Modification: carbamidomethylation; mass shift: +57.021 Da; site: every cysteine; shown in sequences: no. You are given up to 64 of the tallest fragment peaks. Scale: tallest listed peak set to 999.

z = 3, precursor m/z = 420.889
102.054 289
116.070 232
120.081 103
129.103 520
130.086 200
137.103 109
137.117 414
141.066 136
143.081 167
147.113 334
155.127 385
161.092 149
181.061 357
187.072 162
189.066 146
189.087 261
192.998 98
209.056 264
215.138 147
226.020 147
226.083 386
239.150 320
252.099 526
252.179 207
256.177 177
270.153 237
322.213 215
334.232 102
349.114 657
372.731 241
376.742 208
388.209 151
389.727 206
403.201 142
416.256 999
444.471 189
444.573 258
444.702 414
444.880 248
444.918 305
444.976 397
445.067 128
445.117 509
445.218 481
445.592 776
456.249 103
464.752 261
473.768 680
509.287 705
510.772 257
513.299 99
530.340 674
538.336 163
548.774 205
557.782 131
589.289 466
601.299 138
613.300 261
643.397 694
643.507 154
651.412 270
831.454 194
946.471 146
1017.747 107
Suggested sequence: ENADSTLNRLK
Conf.: near certain, 99%
Other possibilities: none
Modified residues: none | Calculated monoisotopic mass: 1259.6470 Da | Intensity explained: 32% | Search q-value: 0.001 | Protein: Cell division protein FtsN (ftsN, P29131) | Protein positions: 295-305 | Taxon: Escherichia coli | Stretches of unproven order: E1-N2, N8-L10
Ions assigned:
102.054: a1
129.103: y1-18
130.086: y1-17
147.113: y1
226.083: b2-18
322.213: y5^2
372.731: y6^2
416.256: y7^2
464.752: y8-18^2
473.768: y8^2
509.287: y9^2
513.299: y4-17
530.340: y4
548.774: b10-18^2
557.782: b10^2

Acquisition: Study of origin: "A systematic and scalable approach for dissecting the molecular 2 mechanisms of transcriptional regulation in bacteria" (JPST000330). The sample derives from Escherichia coli. Enzyme: trypsin. Precursors were fragmented using HCD; instrument: LTQ Orbitrap Elite.